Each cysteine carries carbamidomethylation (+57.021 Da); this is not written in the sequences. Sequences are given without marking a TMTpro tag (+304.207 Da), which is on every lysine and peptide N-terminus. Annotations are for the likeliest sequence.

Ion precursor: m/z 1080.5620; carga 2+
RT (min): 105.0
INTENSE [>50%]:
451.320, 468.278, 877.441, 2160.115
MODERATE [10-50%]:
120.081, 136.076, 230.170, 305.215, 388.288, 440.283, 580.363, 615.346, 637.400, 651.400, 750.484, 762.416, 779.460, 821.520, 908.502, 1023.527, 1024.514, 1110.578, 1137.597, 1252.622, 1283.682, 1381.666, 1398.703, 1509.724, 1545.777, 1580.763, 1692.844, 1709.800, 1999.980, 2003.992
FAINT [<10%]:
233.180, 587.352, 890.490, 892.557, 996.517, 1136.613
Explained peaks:
451.320 → y1 +K
580.363 → y2 +E
651.400 → y3 +A
779.460 → y4 +Q
908.502 → y5 +E
1023.527 → y6 +D
1136.613 → y7 +L
1283.682 → y8 +F
1398.703 → y9 +D
1545.777 → y10 +F
1692.844 → y11 +F
468.278 → b1 +Y
615.346 → b2 +F
762.416 → b3 +F
877.441 → b4 +D
1024.514 → b5 +F
1137.597 → b6 +L
1252.622 → b7 +D
1381.666 → b8 +E
1509.724 → b9 +Q
1580.763 → b10 +A
1709.800 → b11 +E
890.490 → y5-H2O
440.283 → a1
587.352 → a2
996.517 → a5
2160.115 → parent
120.081 → imm. F
136.076 → imm. Y
305.215 → whole tag
Possible identities:
#1 YFFDFLDEQAEK - 0.99
Intensity explained: 80%
Bond coverage: 11 of 11
Protein: Plexin-B2 (Plxnb2, A6K7K6)
Species: Rattus norvegicus
Neutral mass: 2159.109 Da
Residues the ladder does not order: none

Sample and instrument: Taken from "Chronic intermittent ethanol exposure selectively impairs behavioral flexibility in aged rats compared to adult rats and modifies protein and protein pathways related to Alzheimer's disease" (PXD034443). The sample material stems from Rattus norvegicus. The proteins underwent trypsin digestion. Spectrometer: Q Exactive HF.